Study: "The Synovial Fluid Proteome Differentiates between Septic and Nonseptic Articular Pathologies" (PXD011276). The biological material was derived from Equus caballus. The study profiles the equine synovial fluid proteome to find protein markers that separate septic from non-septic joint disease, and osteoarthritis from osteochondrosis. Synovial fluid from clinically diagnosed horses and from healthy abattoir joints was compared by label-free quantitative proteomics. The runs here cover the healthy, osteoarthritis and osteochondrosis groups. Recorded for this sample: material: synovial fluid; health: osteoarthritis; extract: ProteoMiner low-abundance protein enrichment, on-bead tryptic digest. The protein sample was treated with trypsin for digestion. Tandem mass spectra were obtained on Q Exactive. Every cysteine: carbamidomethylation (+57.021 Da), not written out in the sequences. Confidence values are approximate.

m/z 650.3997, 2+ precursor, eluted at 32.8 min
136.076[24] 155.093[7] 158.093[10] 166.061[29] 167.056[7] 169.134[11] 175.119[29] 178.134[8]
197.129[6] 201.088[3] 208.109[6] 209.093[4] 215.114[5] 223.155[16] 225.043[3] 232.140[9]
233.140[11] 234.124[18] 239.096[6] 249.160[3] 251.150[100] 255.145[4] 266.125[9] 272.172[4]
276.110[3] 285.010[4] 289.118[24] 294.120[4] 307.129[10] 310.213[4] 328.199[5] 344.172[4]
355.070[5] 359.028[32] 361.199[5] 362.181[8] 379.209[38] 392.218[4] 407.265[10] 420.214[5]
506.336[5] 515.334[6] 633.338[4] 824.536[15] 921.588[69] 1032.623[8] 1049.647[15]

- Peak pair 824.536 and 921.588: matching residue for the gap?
  Gap: 97.052 | Match: proline (P) | Residue mass: 97.053

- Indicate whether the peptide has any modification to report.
  No modification to report.

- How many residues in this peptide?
  Length: 11 residues.

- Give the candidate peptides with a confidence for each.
  #1 LHQPPVIVLQR (confidence 99%)

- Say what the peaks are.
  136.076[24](n/a) 155.093[7](n/a) 158.093[10](y1-NH3) 166.061[29](n/a) 167.056[7](n/a) 169.134[11](PV-CO internal) 175.119[29](y1) 178.134[8](n/a)
197.129[6](PV internal) 201.088[3](n/a) 208.109[6](n/a) 209.093[4](n/a) 215.114[5](n/a) 223.155[16](a2) 225.043[3](n/a) 232.140[9](n/a)
233.140[11](b2-H2O) 234.124[18](n/a) 239.096[6](n/a) 249.160[3](n/a) 251.150[100](b2) 255.145[4](n/a) 266.125[9](HQ internal) 272.172[4](n/a)
276.110[3](n/a) 285.010[4](n/a) 289.118[24](n/a) 294.120[4](n/a) 307.129[10](n/a) 310.213[4](PVI internal) 328.199[5](n/a) 344.172[4](n/a)
355.070[5](n/a) 359.028[32](n/a) 361.199[5](b3-H2O) 362.181[8](b3-NH3) 379.209[38](b3) 392.218[4](n/a) 407.265[10](PPVI internal) 420.214[5](n/a)
506.336[5](PPVIV internal) 515.334[6](y4) 633.338[4](n/a) 824.536[15](y7) 921.588[69](y8) 1032.623[8](y9-NH3) 1049.647[15](y9)

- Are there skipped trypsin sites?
  Missed cleavages: none.

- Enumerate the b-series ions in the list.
  b2 and b3.